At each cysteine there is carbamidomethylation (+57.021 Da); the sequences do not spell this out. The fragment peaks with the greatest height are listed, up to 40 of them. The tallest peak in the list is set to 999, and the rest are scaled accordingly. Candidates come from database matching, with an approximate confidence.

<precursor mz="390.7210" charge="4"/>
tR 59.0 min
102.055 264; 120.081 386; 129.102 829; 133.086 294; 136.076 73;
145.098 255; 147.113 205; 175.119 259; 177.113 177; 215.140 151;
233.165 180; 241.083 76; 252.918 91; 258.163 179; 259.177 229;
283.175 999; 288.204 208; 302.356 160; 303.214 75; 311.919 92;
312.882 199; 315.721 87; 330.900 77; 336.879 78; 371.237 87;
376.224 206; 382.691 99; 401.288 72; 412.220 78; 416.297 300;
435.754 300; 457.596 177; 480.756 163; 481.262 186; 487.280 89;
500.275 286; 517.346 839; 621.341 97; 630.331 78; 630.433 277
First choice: TAKELEEEITLRK
Confidence: 0.90
Modified residues: none; Theoretical neutral mass: 1558.8566 Da; Precursor mass error: -1.1 ppm; Share of listed intensity explained: 60%; Bond coverage: 5 of 12; Source protein: Rho-associated protein kinase 2 (ROCK2, O75116); Location: 480-492; Organism: Homo sapiens; Order taken from the database: T1-E8
Identified fragments:
ion	m/z
imm E	102.055
y1-H2O+	129.102
a2+	145.098
y1+	147.113
int. IT	215.140
y4++	259.177
b3-H2O+	283.175
y2+	303.214
y5++	315.721
y6-H2O++	371.237
b4-H2O+	412.220
y3+	416.297
y7-H2O++	435.754
y8-H2O++	500.275
y4+	517.346
y10-H2O++	621.341
y5+	630.433

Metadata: The specimen is from Homo sapiens. Conditions of this sample: material: cultured breast cancer cells. Digestion was done with trypsin. MS/MS fragmentation: HCD.